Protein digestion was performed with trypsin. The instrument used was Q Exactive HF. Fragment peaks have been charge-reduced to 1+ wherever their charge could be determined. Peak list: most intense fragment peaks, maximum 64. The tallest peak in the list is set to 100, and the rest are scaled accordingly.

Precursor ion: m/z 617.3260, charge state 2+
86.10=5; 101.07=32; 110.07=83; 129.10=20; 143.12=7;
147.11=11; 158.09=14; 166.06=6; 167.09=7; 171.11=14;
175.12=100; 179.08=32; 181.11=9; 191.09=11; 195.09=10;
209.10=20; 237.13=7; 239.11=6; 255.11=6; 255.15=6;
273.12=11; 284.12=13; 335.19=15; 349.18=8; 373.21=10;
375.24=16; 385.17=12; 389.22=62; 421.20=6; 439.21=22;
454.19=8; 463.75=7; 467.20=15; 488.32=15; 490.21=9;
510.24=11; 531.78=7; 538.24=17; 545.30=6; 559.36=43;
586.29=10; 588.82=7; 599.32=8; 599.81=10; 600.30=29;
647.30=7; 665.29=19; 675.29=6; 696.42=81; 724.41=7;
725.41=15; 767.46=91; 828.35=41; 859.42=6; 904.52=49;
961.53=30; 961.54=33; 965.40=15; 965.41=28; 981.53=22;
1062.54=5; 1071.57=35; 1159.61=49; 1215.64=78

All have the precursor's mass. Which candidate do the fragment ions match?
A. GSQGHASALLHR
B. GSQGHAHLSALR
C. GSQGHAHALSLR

The answer is C, GSQGHAHALSLR. b and y ions with a match: 10 for A, 12 for B and 15 for C.

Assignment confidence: 99%
Assigned peaks: [(86.10, "imm(L/I)"), (101.07, "imm(Q)"), (110.07, "imm(H)"), (158.09, "y1-NH3"), (167.09, "GH-CO internal"), (175.12, "y1"), (181.11, "HA-CO internal"), (195.09, "GH internal"), (209.10, "HA internal"), (255.11, "b3-H2O"), (273.12, "b3"), (375.24, "y3"), (439.21, "a5"), (467.20, "b5"), (488.32, "y4"), (510.24, "a6"), (538.24, "b6"), (545.30, "y10++"), (559.36, "y5"), (588.82, "y11++"), (647.30, "a7"), (675.29, "b7"), (696.42, "y6"), (767.46, "y7"), (859.42, "b9"), (904.52, "y8"), (961.54, "y9"), (1071.57, "y10-H2O"), (1159.61, "y11-NH3")]